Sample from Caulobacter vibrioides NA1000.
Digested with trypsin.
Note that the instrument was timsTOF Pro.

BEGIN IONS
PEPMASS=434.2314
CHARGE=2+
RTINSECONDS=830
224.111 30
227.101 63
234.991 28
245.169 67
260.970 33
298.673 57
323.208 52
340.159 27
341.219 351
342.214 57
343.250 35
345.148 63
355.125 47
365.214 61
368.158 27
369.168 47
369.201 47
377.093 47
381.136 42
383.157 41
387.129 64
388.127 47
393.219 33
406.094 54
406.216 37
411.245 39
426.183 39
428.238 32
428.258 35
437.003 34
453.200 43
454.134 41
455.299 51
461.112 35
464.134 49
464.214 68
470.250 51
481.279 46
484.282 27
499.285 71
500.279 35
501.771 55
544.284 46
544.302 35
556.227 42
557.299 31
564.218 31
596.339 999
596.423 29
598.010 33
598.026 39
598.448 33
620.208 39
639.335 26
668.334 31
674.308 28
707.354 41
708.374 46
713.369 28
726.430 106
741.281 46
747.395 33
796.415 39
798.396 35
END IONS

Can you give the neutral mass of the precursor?
It comes to 866.448 Da, via (m/z − 1.00728) × 2.

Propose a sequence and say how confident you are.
{"AAEPASPPK": "99%"}

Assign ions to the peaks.
y6++ (298.673), y3-H2O (323.208), y3 (341.219), y4 (428.258), y5-H2O (481.279), y5 (499.285), y6 (596.339), y8 (796.415)

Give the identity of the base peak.
The signal at m/z 596.339 is annotated y6: the last 6 residues (PASPPK), charge 1+.

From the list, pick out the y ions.
y3, y4, y5, y6 and y8.

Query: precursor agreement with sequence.
Against the calculated m/z of 434.2322, the error is -1.8 ppm.

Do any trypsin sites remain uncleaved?
None.